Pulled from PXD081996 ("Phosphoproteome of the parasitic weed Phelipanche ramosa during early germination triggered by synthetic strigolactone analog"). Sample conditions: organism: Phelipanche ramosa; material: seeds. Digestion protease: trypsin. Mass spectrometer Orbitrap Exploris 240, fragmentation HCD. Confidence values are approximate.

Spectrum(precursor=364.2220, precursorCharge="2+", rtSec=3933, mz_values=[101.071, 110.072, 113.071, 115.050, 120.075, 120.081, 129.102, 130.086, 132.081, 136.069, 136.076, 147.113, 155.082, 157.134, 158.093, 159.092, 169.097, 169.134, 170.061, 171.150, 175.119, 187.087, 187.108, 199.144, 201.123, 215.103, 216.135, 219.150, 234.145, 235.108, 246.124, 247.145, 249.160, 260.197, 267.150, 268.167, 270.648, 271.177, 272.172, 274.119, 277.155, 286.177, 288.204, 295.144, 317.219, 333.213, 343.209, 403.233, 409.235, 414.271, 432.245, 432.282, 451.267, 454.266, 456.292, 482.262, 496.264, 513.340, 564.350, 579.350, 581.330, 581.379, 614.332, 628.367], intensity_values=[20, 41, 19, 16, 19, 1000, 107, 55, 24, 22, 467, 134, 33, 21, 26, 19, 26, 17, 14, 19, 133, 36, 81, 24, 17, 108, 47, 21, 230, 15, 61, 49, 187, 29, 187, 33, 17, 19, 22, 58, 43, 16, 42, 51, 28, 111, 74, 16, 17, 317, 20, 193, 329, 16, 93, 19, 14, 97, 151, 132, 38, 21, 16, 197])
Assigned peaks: y1-H2O (129.10), y1-NH3 (130.09), y1 (147.11), a2 (187.11), b2 (215.10), y2 (260.20), a3 (286.18), y3 (317.22), y4 (414.27), y5 (513.34), b6 (581.33), y6 (628.37)
Rank 1: VDVPGIK (near certain)
Mods: none | Chemical formula: C33H58N8O10 | Mass error: +2.5 ppm | Explained intensity: 22% | Cleavages seen: 6 of 6 | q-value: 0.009 | Measured neutral mass: 726.429 Da